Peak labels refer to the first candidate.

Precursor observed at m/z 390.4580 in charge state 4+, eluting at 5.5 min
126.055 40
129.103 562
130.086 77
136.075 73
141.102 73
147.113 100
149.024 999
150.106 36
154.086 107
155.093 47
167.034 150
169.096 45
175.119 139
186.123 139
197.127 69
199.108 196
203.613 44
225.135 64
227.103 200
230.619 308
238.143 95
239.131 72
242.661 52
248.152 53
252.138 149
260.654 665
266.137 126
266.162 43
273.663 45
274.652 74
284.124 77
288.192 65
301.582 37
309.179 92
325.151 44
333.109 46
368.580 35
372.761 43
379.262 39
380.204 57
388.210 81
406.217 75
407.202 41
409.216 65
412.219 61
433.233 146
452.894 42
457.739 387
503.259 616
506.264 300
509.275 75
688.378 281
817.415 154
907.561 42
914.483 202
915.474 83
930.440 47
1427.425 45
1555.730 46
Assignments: {"y1": 175.119, "b4-NH3++": 230.619, "b4++": 239.131, "b2-H2O": 248.152, "b5-NH3++": 266.137, "b2": 266.162, "b5++": 274.652, "internal PEG": 284.124, "b3": 380.204, "y8++": 409.216, "internal PEGK": 412.219, "y9++": 457.739, "y5": 503.259, "y10++": 506.264, "internal PPEGK": 509.275, "y7": 688.378, "y8": 817.415, "y9": 914.483}
Putative IDs:
- HKNPAPPEGKPSSGR - 0.99
Mass error: +1.1 ppm
Matched intensity: 38%
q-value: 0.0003
Protein match: BLOC-1-related complex subunit 6 (BORCS6, Q96GS4)
Protein positions: 110-124
Organism: Homo sapiens
Order taken from the database: H1-K2, G9-K10, P11-G14

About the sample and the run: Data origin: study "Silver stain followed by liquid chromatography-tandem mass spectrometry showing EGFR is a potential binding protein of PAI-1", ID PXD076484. The biological source of the sample is Homo sapiens. Sample conditions: strain: Panc-1; material: pancreatic ductal adenocarcinoma cells; treatment: pull-down with bait Flag-PAI-1; extract: anti-Flag immunoprecipitate. The digesting enzyme was trypsin. MS/MS on Q Exactive Plus, fragmentation by HCD.